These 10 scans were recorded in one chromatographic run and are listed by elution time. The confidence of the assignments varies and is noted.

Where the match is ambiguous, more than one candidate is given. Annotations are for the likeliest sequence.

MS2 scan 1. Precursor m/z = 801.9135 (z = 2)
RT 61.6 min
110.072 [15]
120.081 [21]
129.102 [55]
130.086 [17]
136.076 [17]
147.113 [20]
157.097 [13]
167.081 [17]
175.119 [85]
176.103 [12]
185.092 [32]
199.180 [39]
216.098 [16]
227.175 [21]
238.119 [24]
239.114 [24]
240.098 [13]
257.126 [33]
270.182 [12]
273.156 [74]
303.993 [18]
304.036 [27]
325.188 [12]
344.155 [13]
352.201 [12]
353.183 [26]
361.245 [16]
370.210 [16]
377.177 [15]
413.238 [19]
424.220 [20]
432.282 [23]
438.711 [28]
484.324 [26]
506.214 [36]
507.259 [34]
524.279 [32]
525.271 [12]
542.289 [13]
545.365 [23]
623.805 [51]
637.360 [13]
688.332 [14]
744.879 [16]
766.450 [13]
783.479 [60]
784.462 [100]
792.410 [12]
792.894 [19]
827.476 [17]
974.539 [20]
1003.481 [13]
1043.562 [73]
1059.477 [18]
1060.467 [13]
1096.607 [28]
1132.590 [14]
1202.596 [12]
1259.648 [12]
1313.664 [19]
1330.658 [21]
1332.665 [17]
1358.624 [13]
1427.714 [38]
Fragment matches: y(1) (175.119), y(11)^2 (623.805), a(2) (199.180), b(13) (1427.714), y(4) (506.214), b(10) (1096.607), y(7)^2 (438.711), b(2) (227.175), parent-NH3^2 (792.894), b(4) (413.238), y(9)-NH3 (1059.477), y(13)^2 (744.879), y(3) (377.177), y(12)^2 (688.332), y(12)-NH3 (1358.624), parent-H2O^2 (792.410)
Best match: IIEGIAEVRDESDR with an M+1 precursor (confident)

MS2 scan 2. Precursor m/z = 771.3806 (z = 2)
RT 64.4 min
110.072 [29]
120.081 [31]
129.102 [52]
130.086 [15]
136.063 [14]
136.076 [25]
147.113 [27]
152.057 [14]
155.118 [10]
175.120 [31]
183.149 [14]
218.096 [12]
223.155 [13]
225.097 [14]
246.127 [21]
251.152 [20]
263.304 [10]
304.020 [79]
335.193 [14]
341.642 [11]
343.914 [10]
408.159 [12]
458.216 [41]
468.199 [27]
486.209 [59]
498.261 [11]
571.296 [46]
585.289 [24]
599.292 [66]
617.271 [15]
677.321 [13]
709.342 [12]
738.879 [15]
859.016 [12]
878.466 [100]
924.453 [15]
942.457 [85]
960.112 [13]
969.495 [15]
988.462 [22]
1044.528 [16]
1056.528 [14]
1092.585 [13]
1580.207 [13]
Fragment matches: y(8)-CH4SO (878.466), y(8) (942.457), b(6) (599.292), b(5) (486.209), y(1)-H2O (129.102), a(6) (571.296), a(5) (458.216), Imm-F (120.081), Imm-H (110.072), y(1) (147.113), b(5)-H2O (468.199), Imm-Y (136.076), y(5) (585.289), y(1)-NH3 (130.086), parent-CH4SO^2 (738.879), y(8)-H2O (924.453), y(3) (335.193), y(4) (498.261)
Best match: GGFSHIPIM(+15.99)SYSTK with an M+1 precursor (fairly confident)

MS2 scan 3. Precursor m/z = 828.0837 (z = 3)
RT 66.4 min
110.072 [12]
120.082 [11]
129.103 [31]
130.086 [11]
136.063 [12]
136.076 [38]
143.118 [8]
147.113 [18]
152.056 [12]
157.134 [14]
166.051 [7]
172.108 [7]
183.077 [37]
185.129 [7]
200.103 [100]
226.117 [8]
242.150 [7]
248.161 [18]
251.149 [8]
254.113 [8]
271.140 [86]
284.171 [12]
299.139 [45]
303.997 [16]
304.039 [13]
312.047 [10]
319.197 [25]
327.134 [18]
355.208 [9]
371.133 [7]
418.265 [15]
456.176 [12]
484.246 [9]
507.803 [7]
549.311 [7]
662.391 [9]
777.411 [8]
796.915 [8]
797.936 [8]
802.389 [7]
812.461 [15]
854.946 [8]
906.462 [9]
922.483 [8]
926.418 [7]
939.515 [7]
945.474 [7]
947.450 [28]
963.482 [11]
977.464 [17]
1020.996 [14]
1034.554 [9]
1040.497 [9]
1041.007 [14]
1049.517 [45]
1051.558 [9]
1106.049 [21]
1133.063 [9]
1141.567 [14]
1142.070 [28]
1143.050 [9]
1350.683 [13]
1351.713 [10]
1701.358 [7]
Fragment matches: b(2) (200.103), b(3) (271.140), y(19)^2 (1049.517), b(2)-NH3 (183.077), y(1)-H2O (129.103), y(21)^2 isotope (1142.070), y(3) (319.197), y(20)^2 (1106.049), y(1) (147.113), y(2) (248.161), y(4) (418.265), int. AL-CO (157.134), y(21)^2 (1141.567), y(18)^2 (1020.996), y(19)-NH3^2 (1041.007), y(12) (1350.683), Imm-F (120.082), y(1)-NH3 (130.086), y(19)-H2O^2 (1040.497), y(9) (1034.554), y(8) (906.462), y(21)-NH3^2 (1133.063), y(6) (662.391), y(7) (777.411), b(3)-NH3 (254.113), y(14)^2 (796.915), a(2) (172.108), int. AL (185.129), y(5) (549.311), int. ALG (242.150)
Best match: AQALGFGEDNKSTQKEDLMVATK with an M+1 precursor (confident)

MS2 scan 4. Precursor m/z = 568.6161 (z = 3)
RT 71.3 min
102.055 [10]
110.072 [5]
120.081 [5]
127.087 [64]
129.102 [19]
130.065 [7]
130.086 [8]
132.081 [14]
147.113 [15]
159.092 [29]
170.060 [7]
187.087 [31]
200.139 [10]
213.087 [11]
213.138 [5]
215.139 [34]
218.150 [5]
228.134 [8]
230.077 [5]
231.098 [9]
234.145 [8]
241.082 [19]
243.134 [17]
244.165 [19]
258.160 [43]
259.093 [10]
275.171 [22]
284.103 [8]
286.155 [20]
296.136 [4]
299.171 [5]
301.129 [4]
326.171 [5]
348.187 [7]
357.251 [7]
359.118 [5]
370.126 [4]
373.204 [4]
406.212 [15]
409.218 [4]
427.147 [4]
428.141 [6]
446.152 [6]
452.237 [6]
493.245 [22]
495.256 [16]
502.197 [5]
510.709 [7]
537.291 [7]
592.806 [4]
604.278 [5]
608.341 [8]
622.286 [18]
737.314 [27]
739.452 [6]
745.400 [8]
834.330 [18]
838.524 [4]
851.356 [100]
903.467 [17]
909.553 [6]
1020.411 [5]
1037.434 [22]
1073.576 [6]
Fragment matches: a(2) (215.139), y(1)-H2O (129.102), y(8) (903.467), b(2) (243.134), y(4) (495.256), y(1) (147.113), Imm-E (102.055), y(1)-NH3 (130.086), y(2) (234.145), y(6) (745.400), y(5) (608.341), int. GLG (228.134), y(3) (348.187), y(10)^2 (537.291), y(10) (1073.576), y(8)^2 (452.237), Imm-F (120.081), Imm-H (110.072), int. GTH (296.136), int. LGTH (409.218), y(6)^2 (373.204), y(11)-H2O^2 (592.806)
Best match: LEEEEGLGTHIFNSK with an M+1 precursor (confident)

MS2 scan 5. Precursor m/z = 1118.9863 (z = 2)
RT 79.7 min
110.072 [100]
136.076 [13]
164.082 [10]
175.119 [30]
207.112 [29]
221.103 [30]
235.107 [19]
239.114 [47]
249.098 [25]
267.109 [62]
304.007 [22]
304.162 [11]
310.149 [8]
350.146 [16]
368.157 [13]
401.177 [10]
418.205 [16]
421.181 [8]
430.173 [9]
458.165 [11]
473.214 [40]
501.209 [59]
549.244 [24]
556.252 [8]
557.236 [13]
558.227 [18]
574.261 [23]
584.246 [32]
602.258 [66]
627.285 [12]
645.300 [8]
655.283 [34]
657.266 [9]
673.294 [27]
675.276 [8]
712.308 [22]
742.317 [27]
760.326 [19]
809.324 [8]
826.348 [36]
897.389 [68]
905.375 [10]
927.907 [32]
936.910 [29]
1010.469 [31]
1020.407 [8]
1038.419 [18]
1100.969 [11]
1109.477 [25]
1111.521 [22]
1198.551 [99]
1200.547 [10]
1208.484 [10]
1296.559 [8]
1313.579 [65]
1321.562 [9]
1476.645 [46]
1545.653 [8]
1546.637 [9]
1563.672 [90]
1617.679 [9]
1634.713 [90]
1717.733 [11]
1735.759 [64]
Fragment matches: Imm-H (110.072), y(10) (1198.551), y(13) (1563.672), y(14) (1634.713), y(7) (897.389), b(5) (602.258), y(11) (1313.579), y(15) (1735.759), int. EH (267.109), b(4) (501.209), int. HT (239.114), y(12) (1476.645), a(4) (473.214), y(6) (826.348), b(6)-H2O (655.283), y(16)-H2O^2 (927.907), b(5)-H2O (584.246), y(8) (1010.469), y(1) (175.119), int. HT-H2O (221.103), y(16)^2 (936.910), a(2) (207.112), b(6) (673.294), b(7)-H2O (742.317), int. EH-H2O (249.098), parent-H2O^2 (1109.477), y(4) (549.244), a(5) (574.261), y(5) (712.308), y(9) (1111.521), b(2) (235.107), b(7) (760.326), b(9) (1038.419), int. EHT-H2O (350.146), y(3) (418.205), Imm-Y (136.076), int. EHT (368.157), y(2) (304.162), y(3)-NH3 (401.177), b(8)-H2O (905.375), b(11)-H2O (1208.484), y(14)-NH3 (1617.679), b(12)-H2O (1321.562), y(13)-NH3 (1546.637), int. YEH (430.173), y(11)-NH3 (1296.559), b(9)-H2O (1020.407), int. HTA (310.149), a(6) (645.300), y(6)-NH3 (809.324), y(13)-H2O (1545.653)
Best match: AYEHTASYDSTIANYMNER with an M+1 precursor (confident)

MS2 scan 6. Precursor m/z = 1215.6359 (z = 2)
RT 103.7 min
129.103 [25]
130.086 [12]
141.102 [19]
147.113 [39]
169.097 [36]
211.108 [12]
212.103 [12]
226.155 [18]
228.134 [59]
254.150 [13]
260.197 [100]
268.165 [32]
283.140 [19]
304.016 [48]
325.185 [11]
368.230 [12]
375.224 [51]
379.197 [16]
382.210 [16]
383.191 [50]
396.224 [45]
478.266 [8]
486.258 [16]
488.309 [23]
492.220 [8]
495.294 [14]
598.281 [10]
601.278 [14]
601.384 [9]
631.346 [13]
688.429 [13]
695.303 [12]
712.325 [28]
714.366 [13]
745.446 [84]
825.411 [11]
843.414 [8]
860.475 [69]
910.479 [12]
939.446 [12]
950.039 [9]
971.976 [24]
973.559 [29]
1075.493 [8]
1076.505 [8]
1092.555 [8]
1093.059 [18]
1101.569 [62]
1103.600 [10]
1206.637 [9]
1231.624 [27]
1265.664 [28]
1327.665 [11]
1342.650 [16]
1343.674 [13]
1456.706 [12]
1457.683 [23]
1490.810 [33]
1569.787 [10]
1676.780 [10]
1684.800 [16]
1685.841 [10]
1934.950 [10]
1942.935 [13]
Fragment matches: y(2) (260.197), y(7) (745.446), y(8) (860.475), y(20)^2 (1101.569), b(2) (228.134), y(3) (375.224), int. PAVD (383.191), b(4) (396.224), y(1) (147.113), int. PA (169.097), y(13) (1490.810), int. PAV (268.165), y(9) (973.559), y(11) (1265.664), y(1)-H2O (129.103), y(4) (488.309), int. PA-CO (141.102), int. NPA (283.140), int. PK (226.155), y(20)-NH3^2 (1093.059), int. NPAV (382.210), b(4)-NH3 (379.197), b(5) (495.294), int. PKYEL (631.346), y(6) (688.429), b(2)-NH3 (211.108), y(16)^2 (910.479), int. NP (212.103), a(4) (368.230), y(1)-NH3 (130.086), b(13) (1456.706), b(9) (939.446), b(8) (825.411), b(3) (325.185), b(12) (1327.665), int. PAVDTN (598.281), b(14) (1569.787), y(20)-H2O^2 (1092.555), b(5)-NH3 (478.266)
Best match: INPAVDTNNPKYELN(+0.98)GSLLDIK with an M+1 precursor (fairly confident)

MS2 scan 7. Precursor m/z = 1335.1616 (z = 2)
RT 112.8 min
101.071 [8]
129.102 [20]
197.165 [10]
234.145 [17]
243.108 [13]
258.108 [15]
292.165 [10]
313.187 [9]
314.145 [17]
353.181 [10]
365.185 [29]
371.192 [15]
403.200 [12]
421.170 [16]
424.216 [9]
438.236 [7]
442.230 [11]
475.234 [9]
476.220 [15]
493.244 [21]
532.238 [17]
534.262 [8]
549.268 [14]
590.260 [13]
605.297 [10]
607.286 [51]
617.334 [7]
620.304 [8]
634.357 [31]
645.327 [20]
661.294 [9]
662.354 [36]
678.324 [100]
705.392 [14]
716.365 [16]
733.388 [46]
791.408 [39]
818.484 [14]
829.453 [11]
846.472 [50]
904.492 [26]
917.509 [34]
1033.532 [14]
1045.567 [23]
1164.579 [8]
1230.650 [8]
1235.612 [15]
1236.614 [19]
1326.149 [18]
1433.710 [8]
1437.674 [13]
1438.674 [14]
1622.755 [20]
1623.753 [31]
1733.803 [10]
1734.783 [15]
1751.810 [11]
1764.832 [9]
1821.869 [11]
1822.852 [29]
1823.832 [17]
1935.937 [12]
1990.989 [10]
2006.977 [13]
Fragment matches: y(6) (678.324), y(5) (607.286), b(7) (846.472), b(6) (733.388), y(7) (791.408), b(5) (662.354), b(8) (917.509), y(15) (1623.753), a(5) (634.357), y(3) (365.185), y(8) (904.492), b(9) (1045.567), y(4) (493.244), y(1)-H2O (129.102), b(5)-NH3 (645.327), y(11) isotope (1236.614), parent-NH3^2 (1326.149), b(4)-NH3 (532.238), y(2) (234.145), int. ANQ (314.145), b(6)-NH3 (716.365), int. YEQ (421.170), y(11) (1235.612), y(4)-NH3 (476.220), int. EQI (371.192), int. EQ (258.108), y(16)-NH3 (1734.783), y(13) isotope (1438.674), y(9) (1033.532), b(4) (549.268), a(6) (705.392), int. NQ (243.108), y(5)-NH3 (590.260), y(13) (1437.674), b(3)-H2O (403.200), b(7)-NH3 (829.453), y(16) (1751.810), int. EQIA (442.230), y(16)-H2O (1733.803), int. EQI-H2O (353.181), b(2) (292.165), b(18) (1990.989), int. QIA (313.187), y(6)-NH3 (661.294), y(4)-H2O (475.234), Imm-Q (101.071), y(10) (1164.579)
Best match: KYEQIALAQGQ(+0.98)SDAMELIANQMSK with an M+1 precursor (leaning); else KYEQIALAQGQSDAMELIANQMSK with an M+2 precursor (doubtful)
A deamidated peptide is hard to tell from a heavier isotope of the unmodified one.

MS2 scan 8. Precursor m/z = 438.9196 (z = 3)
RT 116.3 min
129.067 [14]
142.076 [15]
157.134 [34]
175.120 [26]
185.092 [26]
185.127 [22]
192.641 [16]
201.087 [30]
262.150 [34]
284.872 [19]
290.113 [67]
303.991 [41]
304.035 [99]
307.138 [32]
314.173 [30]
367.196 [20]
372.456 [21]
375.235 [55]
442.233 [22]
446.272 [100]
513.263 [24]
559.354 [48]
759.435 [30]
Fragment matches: y(4) (446.272), y(3) (375.235), y(5) (559.354), y(2) (262.150), int. AIE (314.173), y(7) (759.435), y(1) (175.120), b(5) (442.233), b(2) (129.067)
Best match: GAIEAIAELAISR with an M+1 precursor (confident)

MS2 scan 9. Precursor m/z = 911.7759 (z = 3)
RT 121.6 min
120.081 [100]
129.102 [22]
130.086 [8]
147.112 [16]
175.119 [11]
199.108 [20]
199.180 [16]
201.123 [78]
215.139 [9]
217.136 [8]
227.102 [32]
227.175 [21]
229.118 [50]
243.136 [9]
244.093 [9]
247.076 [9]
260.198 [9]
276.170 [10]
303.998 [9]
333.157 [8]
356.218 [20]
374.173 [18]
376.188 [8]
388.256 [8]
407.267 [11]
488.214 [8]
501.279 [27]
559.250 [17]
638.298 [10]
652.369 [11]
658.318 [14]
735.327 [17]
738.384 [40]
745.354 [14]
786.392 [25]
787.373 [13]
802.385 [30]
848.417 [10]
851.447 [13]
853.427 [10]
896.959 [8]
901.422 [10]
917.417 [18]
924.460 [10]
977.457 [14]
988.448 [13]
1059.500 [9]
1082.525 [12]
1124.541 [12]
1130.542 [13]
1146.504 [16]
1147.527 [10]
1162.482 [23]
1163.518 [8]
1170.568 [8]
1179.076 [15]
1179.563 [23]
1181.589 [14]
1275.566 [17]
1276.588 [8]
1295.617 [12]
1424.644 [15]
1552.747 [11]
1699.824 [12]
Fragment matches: Imm-F (120.081), a(2) (201.123), b(2) (229.118), y(1)-H2O (129.102), b(8)-NH3 (917.417), int. FPE (374.173), int. PEFNA (559.250), y(1) (147.112), y(12) (1424.644), y(20)^2 (1179.076), int. PEFNAV (658.318), y(10) (1181.589), y(7) (851.447), y(19)^2 (1130.542), y(14) (1699.824), y(11) (1295.617), y(3) (407.267), y(13) (1552.747), y(2) (260.198), b(20)^2 (1163.518), y(1)-NH3 (130.086), int. FNA (333.157), y(20)-NH3^2 (1170.568), b(3) (376.188), int. PEFN (488.214)
Best match: DLFPEFNAVFKENSNELSEDFIK with an M+1 precursor (confident)

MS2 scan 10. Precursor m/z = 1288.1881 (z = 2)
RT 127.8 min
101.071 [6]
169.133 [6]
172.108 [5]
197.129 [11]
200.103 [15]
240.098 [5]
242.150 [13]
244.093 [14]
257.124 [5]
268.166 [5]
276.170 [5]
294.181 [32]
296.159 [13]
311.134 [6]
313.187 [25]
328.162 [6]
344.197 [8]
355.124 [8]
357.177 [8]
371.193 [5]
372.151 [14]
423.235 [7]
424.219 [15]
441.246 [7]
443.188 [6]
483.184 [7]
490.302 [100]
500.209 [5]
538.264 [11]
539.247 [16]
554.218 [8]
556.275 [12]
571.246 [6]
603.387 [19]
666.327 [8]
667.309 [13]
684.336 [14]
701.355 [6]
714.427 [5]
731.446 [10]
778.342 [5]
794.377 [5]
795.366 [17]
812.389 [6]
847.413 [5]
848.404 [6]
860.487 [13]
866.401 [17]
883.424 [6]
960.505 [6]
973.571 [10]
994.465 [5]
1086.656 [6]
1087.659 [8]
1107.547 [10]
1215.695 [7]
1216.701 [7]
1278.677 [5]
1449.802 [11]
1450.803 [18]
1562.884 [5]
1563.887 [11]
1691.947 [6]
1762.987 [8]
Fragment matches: y(4) (490.302), y(2) (294.181), b(3) (313.187), y(5) (603.387), y(12) isotope (1450.803), b(8)-NH3 (866.401), b(7)-NH3 (795.366), b(5)-NH3 (539.247), b(4)-NH3 (424.219), b(2) (200.103), int. QDQ (372.151), int. QD (244.093), b(6) (684.336), y(7) (860.487), b(6)-NH3 (667.309), b(3)-NH3 (296.159), int. LQ (242.150), b(5) (556.275), b(5)-H2O (538.264), y(13) isotope (1563.887), y(12) (1449.802), int. PV (197.129), y(8) (973.571), b(10)-NH3 (1107.547), y(6) (731.446), y(9) isotope (1087.659), int. LQD (357.177), int. PVF (344.197), b(6)-H2O (666.327), y(10) isotope (1216.701), b(4) (441.246), b(4)-H2O (423.235), y(10) (1215.695), y(9) (1086.656), int. DQQA (443.188), int. QQA (328.162), a(1) (101.071), b(7) (812.389), int. PV-CO (169.133), b(8) (883.424), int. LEQ (371.193), y(2)-H2O (276.170), y(13) (1562.884), int. QQ (257.124), a(2) (172.108), parent-NH3^2 (1278.677), int. QDQQ (500.209), b(7)-H2O (794.377), b(9)-NH3 (994.465)
Best match: QALQDQQAQLYAELLEQLPVFK with an M+2 precursor (confident)

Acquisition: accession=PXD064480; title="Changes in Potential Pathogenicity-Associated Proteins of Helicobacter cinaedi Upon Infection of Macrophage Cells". The sample under study is from Helicobacter cinaedi CCUG 18818 = ATCC BAA-847. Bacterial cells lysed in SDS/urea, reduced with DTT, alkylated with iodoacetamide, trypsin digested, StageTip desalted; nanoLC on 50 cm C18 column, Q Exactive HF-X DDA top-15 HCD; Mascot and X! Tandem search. The sample: strain: ATCC BAA-847. Peptides were generated by digestion with trypsin.